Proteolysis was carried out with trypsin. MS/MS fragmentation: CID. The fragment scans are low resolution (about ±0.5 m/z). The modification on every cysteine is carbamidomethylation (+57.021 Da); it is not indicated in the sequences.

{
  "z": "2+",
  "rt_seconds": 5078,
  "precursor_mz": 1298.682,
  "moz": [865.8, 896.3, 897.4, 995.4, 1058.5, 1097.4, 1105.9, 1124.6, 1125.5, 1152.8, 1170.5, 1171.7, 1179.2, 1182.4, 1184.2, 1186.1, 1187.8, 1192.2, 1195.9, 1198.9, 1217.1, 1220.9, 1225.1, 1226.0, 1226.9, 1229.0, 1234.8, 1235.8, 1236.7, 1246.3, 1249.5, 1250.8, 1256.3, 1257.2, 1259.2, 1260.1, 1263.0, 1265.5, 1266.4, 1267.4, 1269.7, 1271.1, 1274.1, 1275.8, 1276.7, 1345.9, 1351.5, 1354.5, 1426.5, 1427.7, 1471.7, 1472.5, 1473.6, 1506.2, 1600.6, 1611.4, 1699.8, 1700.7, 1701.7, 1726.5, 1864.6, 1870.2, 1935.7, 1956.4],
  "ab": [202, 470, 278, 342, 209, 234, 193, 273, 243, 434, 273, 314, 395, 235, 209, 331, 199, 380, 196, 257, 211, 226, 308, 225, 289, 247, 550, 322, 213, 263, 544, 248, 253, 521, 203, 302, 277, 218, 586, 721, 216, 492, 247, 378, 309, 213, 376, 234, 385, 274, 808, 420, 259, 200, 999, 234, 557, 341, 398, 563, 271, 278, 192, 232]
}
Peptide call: VIHDNFGIVEGLMTTVHAITATQK with an M+1 precursor
P(correct): 70%
Precursor neutral mass: 2595.349 Da (M+1 peak)
Identified fragments:
  896.3 b8
  897.4 b8 iso1
  995.4 b9
  1124.6 b10
  1125.5 b10 iso1
  1170.5 y11
  1192.2 y22^2+
  1225.1 b23^2+
  1471.7 y14
  1472.5 y14 iso1
  1600.6 y15
  1699.8 y16
  1700.7 y16 iso1